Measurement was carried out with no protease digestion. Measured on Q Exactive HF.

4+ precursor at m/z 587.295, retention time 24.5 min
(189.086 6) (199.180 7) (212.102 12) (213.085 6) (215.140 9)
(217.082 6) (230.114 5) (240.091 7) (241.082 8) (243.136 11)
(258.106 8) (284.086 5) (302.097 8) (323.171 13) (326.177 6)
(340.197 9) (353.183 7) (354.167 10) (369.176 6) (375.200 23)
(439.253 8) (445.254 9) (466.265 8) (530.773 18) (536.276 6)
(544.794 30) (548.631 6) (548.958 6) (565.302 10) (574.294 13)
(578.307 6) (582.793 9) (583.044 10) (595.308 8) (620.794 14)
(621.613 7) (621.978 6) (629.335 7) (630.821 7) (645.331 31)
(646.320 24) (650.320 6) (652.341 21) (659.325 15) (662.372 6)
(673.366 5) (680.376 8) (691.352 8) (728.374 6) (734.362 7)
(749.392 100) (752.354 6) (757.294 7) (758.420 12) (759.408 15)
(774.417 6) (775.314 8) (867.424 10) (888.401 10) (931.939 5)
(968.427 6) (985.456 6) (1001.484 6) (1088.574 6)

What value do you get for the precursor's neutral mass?
Mass (neutral) 2345.151 Da, computed as (m/z − 1.00728) × 4.

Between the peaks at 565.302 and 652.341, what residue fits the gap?
The match is serine (S): gap 87.039, residue mass 87.032.

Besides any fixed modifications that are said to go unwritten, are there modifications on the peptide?
Modifications to report: none.

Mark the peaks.
ES-CO internal = 189.086, PN internal = 212.102, DP internal = 213.085, EI-CO internal = 215.140, ES internal = 217.082, a2 = 230.114, b2-H2O = 240.091, b2-NH3 = 241.082, EI internal = 243.136, b2 = 258.106, PNK internal = 340.197, b3-H2O = 353.183, b3-NH3 = 354.167, y7++ = 375.200, y8++ = 439.253, b4-H2O = 466.265, y10-NH3++ = 536.276, y10++ = 544.794, y5 = 565.302, precursor-H2O++++ = 582.793, precursor-NH3++++ = 583.044, b5-H2O = 595.308, b11-H2O++ = 620.794, y17+++ = 621.613, y12++ = 630.821, y6 = 652.341, y18+++ = 659.325, y7 = 749.392, y14++ = 759.408, y16++ = 867.424, y17++ = 931.939, y10 = 1088.574

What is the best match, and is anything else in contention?
QEILESEEKGDPNKPSGFRSV 0.99

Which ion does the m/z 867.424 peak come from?
Assignment for m/z 867.424: y16++, i.e. the last 16 residues (SEEKGDPNKPSGFRSV), charge 2+.

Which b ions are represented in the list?
b2.